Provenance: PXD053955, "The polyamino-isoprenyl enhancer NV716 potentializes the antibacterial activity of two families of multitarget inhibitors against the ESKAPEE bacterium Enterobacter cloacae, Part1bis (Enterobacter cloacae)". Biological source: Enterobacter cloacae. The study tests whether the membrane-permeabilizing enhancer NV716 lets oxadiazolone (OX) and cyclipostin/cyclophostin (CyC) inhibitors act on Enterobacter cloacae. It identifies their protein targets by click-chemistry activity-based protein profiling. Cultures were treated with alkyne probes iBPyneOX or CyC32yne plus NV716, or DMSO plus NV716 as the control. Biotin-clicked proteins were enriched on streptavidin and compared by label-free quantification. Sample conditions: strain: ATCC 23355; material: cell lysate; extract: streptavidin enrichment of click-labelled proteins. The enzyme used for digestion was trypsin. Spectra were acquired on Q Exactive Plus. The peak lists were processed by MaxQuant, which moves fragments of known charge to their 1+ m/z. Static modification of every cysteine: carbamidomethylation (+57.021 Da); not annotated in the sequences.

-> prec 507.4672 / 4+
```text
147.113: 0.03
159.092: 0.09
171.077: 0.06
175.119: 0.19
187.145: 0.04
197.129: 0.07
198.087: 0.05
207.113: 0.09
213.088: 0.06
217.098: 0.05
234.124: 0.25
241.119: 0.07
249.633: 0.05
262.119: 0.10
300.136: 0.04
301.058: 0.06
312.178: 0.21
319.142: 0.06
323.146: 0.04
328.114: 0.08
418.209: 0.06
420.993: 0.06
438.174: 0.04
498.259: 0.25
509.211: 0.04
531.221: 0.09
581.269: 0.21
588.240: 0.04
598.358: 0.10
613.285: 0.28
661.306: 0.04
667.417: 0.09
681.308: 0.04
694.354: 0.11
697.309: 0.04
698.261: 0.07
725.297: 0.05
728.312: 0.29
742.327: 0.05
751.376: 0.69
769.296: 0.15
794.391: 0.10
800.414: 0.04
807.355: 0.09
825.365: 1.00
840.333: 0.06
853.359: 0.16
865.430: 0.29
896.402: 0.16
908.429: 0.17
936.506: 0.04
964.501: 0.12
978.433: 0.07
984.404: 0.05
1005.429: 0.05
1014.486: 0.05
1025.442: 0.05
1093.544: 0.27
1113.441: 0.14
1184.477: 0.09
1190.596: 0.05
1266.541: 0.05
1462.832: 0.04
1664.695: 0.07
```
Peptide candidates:
1) QSFADGHQMEAPDDWHR (prob. 99%)
Elemental formula: C86H119N27O29S | Monoisotopic mass: 2025.8388 Da | Precursor mass error: +0.5 ppm | Cleavages seen: 9 of 16 | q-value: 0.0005 | Order taken from the database: Q1-F3, A4-M9
Interpreted peaks: W immonium at 159.092, y1 at 175.119, b2-H2O at 198.087, int. PD at 213.088, y3-NH3++ at 241.119, y3++ at 249.633, y2 at 312.178, int. GHQ at 323.146, int. PDD at 328.114, int. DGHQ at 438.174, y3 at 498.259, b5-H2O at 531.221, b6-H2O at 588.240, y4 at 613.285, b7-H2O at 725.297, y5 at 728.312, y6-H2O at 807.355, y6 at 825.365, b8-H2O at 853.359, y7 at 896.402, b9-H2O at 984.404, y8 at 1025.442, b10-H2O at 1113.441, b11-H2O at 1184.477, y10-H2O at 1266.541, y14 at 1664.695